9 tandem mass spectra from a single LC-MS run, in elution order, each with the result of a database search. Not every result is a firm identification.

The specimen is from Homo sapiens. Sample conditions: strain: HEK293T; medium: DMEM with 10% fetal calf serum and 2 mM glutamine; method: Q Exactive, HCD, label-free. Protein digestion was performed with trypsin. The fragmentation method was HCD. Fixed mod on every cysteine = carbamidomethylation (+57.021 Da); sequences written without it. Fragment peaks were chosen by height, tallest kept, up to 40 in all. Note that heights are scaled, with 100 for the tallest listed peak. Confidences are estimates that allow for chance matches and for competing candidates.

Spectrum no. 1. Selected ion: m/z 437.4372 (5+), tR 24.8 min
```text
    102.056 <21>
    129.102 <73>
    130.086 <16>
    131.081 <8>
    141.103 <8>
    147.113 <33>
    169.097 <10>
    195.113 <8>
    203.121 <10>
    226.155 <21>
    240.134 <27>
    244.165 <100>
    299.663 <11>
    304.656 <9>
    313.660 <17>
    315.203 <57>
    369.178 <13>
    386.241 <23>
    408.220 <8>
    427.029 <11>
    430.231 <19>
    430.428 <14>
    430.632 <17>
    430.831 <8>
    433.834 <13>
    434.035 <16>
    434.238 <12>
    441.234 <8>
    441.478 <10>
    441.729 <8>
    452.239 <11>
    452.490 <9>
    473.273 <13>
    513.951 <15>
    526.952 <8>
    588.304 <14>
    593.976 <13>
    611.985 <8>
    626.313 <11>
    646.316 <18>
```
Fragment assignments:
  147.113 y1 +K
  244.165 y2 +P
  315.203 y3 +A
  386.241 y4 +A
  473.273 y5 +S
  513.951 y14³⁺
  129.102 y1-H2O
  130.086 y1-NH3
  226.155 y2-H2O
  240.134 b2-H2O
  369.178 b3-H2O
  626.313 b5-H2O
  313.660 b5-H2O²⁺
  102.056 a1
  433.834 p-H2O⁵⁺
  434.035 p-NH3⁵⁺
  141.103 AP-CO internal
  169.097 AP internal
  434.238 p-NH3⁵⁺ isotope
Peptide: EKEKEPEKLDKLENSAAPK
Probability correct: 90%
Modified residues: none; Calculated monoisotopic mass: 2182.1481 Da; Taxon: Homo sapiens; Measured neutral mass: 2182.150 Da

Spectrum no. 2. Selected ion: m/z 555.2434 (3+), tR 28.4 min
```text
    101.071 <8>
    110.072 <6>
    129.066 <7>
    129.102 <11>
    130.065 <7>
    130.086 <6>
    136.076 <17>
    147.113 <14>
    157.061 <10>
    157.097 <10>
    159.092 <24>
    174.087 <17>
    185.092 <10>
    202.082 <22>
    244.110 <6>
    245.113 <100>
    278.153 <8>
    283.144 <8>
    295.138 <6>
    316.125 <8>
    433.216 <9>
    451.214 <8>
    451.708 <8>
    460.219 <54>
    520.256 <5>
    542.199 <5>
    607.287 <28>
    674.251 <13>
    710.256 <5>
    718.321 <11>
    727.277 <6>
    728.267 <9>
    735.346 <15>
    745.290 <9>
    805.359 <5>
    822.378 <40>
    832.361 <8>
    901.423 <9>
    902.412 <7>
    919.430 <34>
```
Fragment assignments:
  147.113 y1 +K
  278.153 y2 +M
  520.256 y4 +NQ
  607.287 y5 +S
  735.346 y6 +Q
  822.378 y7 +S
  919.430 y8 +P
  460.219 y8²⁺
  202.082 b2 +NS
  316.125 b4 +GG
  674.251 b7 +WGD
  745.290 b8 +A
  129.102 y1-H2O
  130.086 y1-NH3
  295.138 y5-H2O²⁺
  718.321 y6-NH3
  805.359 y7-NH3
  901.423 y8-H2O
  902.412 y8-NH3
  451.214 y8-H2O²⁺
  451.708 y8-NH3²⁺
  542.199 b6-NH3
  727.277 b8-H2O
  728.267 b8-NH3
  174.087 a2
  832.361 p²⁺
  157.097 PS-CO internal
  185.092 PS internal
  244.110 GW internal
  101.071 immonium Q
  159.092 immonium W
Peptide: NSGGWGDAPSQSNQMK
Probability correct: 99%
Modified residues: none; Calculated monoisotopic mass: 1662.7056 Da; Taxon: Homo sapiens; Measured neutral mass: 1662.708 Da

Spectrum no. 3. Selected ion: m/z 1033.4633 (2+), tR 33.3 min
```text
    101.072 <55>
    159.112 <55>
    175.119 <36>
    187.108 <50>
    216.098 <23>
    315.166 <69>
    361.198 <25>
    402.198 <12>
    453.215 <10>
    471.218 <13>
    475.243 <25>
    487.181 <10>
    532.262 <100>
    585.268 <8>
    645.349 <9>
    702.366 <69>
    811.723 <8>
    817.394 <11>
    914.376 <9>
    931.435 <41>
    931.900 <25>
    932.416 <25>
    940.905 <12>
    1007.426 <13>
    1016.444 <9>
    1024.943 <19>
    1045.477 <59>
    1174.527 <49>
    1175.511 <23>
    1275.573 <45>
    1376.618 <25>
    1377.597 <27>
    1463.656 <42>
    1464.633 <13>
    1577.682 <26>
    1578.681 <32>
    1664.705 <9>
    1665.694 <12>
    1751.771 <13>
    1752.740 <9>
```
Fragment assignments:
  175.119 y1 +R
  361.198 y2 +W
  475.243 y3 +N
  532.262 y4 +G
  645.349 y5 +L
  702.366 y6 +G
  817.394 y7 +N[Deamidated]
  931.435 y8 +N
  1045.477 y9 +N
  1174.527 y10 +E
  1275.573 y11 +T
  1376.618 y12 +T
  1463.656 y13 +S
  1577.682 y14 +N
  1664.705 y15 +S
  1751.771 y16 +S
  187.108 b2 +SV
  315.166 b3 +Q
  402.198 b4 +S
  931.900 y17-NH3²⁺
  471.218 b5-H2O
  585.268 b6-H2O
  159.112 a2
  1024.943 p-NH3²⁺
  216.098 QS internal
  101.072 immonium Q
  1578.681 y14 isotope
Peptide: SVQSSNSTTENNN[Deamidated]GLGNWR
Probability correct: 99%
Modified residues: deamidation on N13; Calculated monoisotopic mass: 2064.9097 Da; Taxon: Homo sapiens; Measured neutral mass: 2064.912 Da

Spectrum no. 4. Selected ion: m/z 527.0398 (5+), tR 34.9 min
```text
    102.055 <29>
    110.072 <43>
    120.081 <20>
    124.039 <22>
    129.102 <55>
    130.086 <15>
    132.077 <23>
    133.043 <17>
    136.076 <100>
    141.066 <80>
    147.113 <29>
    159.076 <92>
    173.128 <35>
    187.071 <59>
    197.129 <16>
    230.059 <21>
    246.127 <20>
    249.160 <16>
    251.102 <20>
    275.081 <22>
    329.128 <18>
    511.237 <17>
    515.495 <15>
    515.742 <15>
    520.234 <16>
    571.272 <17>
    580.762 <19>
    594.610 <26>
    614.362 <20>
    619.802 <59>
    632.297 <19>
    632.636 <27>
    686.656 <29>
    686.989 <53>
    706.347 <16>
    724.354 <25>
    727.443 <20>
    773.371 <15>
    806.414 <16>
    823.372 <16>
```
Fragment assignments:
  147.113 y1 +K
  706.347 y6
  571.272 y9²⁺ +CKF
  619.802 y10²⁺ +P
  594.610 y14³⁺
  632.297 y15³⁺ +L
  686.656 y16³⁺ +Y
  724.354 y17³⁺ +L
  187.071 b2 +GE
  129.102 y1-H2O
  130.086 y1-NH3
  159.076 a2
  275.081 NC internal
  102.055 immonium E
  110.072 immonium H
  120.081 immonium F
  133.043 immonium C(cam)
  136.076 immonium Y
  632.636 y15³⁺ isotope
  686.989 y16³⁺ isotope
Peptide: GENCLYLHNEYPCKFYHTGTK
Probability correct: 90%
Modified residues: only the fixed ones; Calculated monoisotopic mass: 2630.1682 Da; Taxon: Homo sapiens; Measured neutral mass: 2630.163 Da

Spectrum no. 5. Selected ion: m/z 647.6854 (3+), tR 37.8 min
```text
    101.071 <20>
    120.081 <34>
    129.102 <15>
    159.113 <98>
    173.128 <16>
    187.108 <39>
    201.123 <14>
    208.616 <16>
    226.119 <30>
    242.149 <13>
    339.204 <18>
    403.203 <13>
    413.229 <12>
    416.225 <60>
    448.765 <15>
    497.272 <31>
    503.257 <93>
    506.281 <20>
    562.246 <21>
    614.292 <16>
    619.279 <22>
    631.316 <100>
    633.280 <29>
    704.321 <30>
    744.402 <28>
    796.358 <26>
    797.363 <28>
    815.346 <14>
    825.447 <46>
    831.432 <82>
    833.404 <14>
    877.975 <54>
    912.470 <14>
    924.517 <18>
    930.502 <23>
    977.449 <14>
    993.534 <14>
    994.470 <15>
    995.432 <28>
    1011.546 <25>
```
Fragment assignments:
  416.225 y4
  208.616 y4²⁺
  503.257 y5 +S
  631.316 y6 +Q
  744.402 y7 +L
  831.432 y8 +S
  930.502 y9 +V
  877.975 y17²⁺
  187.108 b2 +SV
  825.447 b8
  413.229 b8²⁺
  1011.546 b10 +SV
  506.281 b10²⁺
  614.292 y6-NH3
  993.534 b10-H2O
  497.272 b10-H2O²⁺
  159.113 a2
  173.128 SL-CO internal
  201.123 SL internal
  226.119 PQ internal
  242.149 QI internal
  339.204 PQI internal
  101.071 immonium Q
Peptide: SVPQIKN[Deamidated]GSVVSLQSPGSR
Probability correct: 85%
Other possibilities: SVPQ[Deamidated]IKNGSVVSLQSPGSR (15%)
The site of the modification is ambiguous.
Modified residues: deamidation on N7; Calculated monoisotopic mass: 1940.0327 Da; Taxon: Homo sapiens; Measured neutral mass: 1940.034 Da

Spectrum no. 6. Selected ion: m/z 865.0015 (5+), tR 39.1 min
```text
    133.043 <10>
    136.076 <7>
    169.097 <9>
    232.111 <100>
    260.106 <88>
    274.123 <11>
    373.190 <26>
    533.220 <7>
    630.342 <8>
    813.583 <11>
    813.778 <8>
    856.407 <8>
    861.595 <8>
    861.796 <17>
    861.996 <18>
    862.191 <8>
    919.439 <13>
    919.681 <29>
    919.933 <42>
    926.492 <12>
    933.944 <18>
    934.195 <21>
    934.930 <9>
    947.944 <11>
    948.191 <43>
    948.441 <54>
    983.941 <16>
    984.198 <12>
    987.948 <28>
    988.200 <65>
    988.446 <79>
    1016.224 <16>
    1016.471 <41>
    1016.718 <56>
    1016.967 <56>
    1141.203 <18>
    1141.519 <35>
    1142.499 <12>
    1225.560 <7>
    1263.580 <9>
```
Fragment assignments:
  630.342 y12²⁺
  1141.203 y29³⁺
  1263.580 y34³⁺
  260.106 b2 +CV
  373.190 b3 +I
  533.220 b4 +C
  133.043 a1
  232.111 a2
  861.595 p-NH3⁵⁺
  136.076 immonium Y
  861.796 p-NH3⁵⁺ isotope
  861.996 p-NH3⁵⁺ 2nd isotope
  862.191 p-NH3⁵⁺ 3rd isotope
Peptide: CVICGGPGVSDAYYCKECTIQEKDRDGCPKIVNLGSSK
Probability correct: 60%
Measured neutral mass: 4319.971 Da

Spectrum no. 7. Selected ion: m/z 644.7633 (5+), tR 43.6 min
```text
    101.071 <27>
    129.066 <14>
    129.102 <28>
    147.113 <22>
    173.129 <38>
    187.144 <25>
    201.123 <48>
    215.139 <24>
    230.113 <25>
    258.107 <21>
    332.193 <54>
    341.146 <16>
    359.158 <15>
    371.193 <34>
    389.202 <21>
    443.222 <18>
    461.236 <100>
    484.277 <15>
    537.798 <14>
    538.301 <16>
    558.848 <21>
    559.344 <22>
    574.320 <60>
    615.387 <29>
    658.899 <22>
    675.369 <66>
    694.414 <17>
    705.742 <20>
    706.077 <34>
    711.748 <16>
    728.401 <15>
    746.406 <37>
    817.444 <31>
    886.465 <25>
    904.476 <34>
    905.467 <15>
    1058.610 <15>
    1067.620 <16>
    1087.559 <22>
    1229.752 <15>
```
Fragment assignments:
  147.113 y1 +K
  332.193 y3 +GQ
  461.236 y4 +E
  574.320 y5 +I
  675.369 y6 +T
  746.406 y7 +A
  817.444 y8 +A
  904.476 y9 +S
  711.748 y20³⁺
  201.123 b2 +LS
  389.202 b4 +ST
  1087.559 b10
  129.102 y1-H2O
  443.222 y4-H2O
  886.465 y9-H2O
  1058.610 y20-NH3²⁺
  371.193 b4-H2O
  484.277 b5-H2O
  173.129 a2
  187.144 TL-CO internal
  215.139 TL internal
  230.113 TQ internal
  258.107 QE internal
  341.146 QET-H2O internal
  359.158 QET internal
  101.071 immonium Q
Peptide: LSSTLQETQVPPVKKPIVEQLSAATIEGQK
Probability correct: 90%
Modified residues: none; Calculated monoisotopic mass: 3218.7762 Da; Taxon: Homo sapiens; Measured neutral mass: 3218.780 Da

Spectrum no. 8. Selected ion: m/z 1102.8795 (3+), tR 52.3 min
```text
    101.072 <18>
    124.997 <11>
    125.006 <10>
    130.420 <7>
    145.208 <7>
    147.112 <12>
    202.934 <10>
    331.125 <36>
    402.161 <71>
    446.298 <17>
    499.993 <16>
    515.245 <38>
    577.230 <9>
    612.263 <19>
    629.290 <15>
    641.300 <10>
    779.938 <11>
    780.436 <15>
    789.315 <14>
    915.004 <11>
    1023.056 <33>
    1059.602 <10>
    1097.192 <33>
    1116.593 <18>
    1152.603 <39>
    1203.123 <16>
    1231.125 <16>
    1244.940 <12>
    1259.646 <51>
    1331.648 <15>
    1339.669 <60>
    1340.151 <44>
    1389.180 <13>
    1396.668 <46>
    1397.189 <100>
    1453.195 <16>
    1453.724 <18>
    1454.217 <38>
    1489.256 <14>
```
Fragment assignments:
  147.112 y1 +K
  446.298 y4 +SIV
  1059.602 y10
  779.938 y14²⁺
  915.004 y17²⁺ +GNV
  1116.593 y22²⁺
  1231.125 y25²⁺ +GTA
  1259.646 y26²⁺ +G
  1339.669 y27²⁺ +C
  1396.668 y28²⁺ +N
  331.125 b3 +SDQ
  402.161 b4 +A
  515.245 b5 +L
  629.290 b6 +N
  789.315 b7 +C
  612.263 b6-NH3
  1097.192 p-NH3³⁺
  101.072 immonium Q
  780.436 y14²⁺ isotope
Peptide: SDQALNCGGTASTGSAGNVKLEESADNILSIVK
Probability correct: 90%
Modified residues: only the fixed ones; Calculated monoisotopic mass: 3305.6045 Da; Taxon: Homo sapiens; Measured neutral mass: 3305.617 Da

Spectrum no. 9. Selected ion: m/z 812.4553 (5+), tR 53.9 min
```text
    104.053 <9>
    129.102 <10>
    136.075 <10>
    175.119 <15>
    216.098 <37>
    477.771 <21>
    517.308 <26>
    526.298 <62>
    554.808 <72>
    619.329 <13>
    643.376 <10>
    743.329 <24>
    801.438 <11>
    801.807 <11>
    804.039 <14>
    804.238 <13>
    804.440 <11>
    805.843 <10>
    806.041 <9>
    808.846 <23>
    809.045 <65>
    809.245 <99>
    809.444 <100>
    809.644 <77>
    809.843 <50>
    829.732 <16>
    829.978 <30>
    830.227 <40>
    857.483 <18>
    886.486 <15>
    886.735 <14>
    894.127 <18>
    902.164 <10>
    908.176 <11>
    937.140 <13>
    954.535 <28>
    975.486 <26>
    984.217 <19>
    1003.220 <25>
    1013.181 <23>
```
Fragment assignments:
  175.119 y1 +R
  517.308 y5
  857.483 y8 +PKD
  954.535 y9 +P
  477.771 y9²⁺
  526.298 y10²⁺ +P
  554.808 y11²⁺ +G
  619.329 y12²⁺ +E
  743.329 b6
  908.176 b24³⁺
  984.217 b26³⁺ +VE
  1003.220 b27³⁺ +G
  808.846 p-H2O⁵⁺
  809.045 p-NH3⁵⁺
  104.053 immonium M
  809.245 p-NH3⁵⁺ isotope
  809.444 p-NH3⁵⁺ 2nd isotope
  809.644 p-NH3⁵⁺ 3rd isotope
Peptide: QAEREEKRVLGLVLLRGENLVSMTVEGPPPKDTGIAR
Probability correct: 90%
Modified residues: none; Calculated monoisotopic mass: 4057.2106 Da; Taxon: Homo sapiens; Measured neutral mass: 4057.240 Da